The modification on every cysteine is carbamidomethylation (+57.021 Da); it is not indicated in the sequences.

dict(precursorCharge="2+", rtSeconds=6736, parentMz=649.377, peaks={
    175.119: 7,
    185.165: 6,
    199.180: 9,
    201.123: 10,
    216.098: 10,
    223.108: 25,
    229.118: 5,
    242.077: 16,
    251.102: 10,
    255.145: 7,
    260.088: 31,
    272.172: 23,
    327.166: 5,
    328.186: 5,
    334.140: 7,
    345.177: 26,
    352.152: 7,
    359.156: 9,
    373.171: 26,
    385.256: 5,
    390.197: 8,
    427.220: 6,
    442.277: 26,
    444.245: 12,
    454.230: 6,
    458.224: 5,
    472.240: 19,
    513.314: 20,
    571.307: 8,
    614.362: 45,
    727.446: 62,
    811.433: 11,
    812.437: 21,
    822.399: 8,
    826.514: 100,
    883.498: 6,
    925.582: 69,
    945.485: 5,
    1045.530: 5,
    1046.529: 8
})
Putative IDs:
  GSDIVVITAGIPR - 99%
Formula: C57H100N16O18 | Matched intensity: 76% | Backbone bonds with an ion: 10 of 12 | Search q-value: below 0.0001 | Protein match: Malate dehydrogenase 2 (mdh2, O67581) | Observed mass: 1296.739 Da | Order not shown by the fragments: G1-D3
What each peak is:
mz,ion
175.12,y1
201.12,DI-CO internal
229.12,DI internal
242.08,b3-H2O
255.15,y2-NH3
260.09,b3
272.17,y2
328.19,DIV internal
345.18,a4
373.17,b4
385.26,y3
442.28,y4
444.25,a5
454.23,b5-H2O
472.24,b5
513.31,y5
571.31,b6
614.36,y6
727.45,y7
826.51,y8
925.58,y9

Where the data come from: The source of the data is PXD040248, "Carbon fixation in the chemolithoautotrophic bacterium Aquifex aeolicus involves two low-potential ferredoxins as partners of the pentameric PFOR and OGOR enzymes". The sample comes from Aquifex aeolicus. Conditions of this sample: strain: VF5; material: cells; medium: SME mineral medium with thiosulfate under H2/CO2; time: late exponential phase; extract: total protein extract (5% SDS), S-Trap digestion. Proteins were digested with trypsin. Fragmentation: HCD; instrument: Q Exactive.